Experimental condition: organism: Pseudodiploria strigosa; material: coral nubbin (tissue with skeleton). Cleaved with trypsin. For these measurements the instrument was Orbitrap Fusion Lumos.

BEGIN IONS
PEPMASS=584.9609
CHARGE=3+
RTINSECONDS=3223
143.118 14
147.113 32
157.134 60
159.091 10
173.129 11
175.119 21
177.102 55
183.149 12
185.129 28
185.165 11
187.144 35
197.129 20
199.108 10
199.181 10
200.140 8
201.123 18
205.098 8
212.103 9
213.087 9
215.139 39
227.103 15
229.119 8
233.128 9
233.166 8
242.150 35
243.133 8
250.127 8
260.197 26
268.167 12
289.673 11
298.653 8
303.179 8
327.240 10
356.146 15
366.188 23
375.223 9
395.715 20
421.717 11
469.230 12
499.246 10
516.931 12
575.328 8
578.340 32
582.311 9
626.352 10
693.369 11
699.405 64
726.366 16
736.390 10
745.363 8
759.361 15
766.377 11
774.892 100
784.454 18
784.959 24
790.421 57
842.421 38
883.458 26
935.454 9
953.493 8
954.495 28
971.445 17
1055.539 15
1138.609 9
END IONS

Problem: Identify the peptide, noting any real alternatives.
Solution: {"GFPNRMPYPDFKQR": "99%"}

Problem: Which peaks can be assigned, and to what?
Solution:
175.119  y1+
177.102  a2+
205.098  b2+
289.673  y4++
303.179  y2+
395.715  y6++
499.246  int PNRM
516.931  y12+++
578.340  y4+
693.369  y5+
726.366  y11++
759.361  int PNRMPY
766.377  y12-NH3++
774.892  y12++
790.421  y6+
953.493  y7+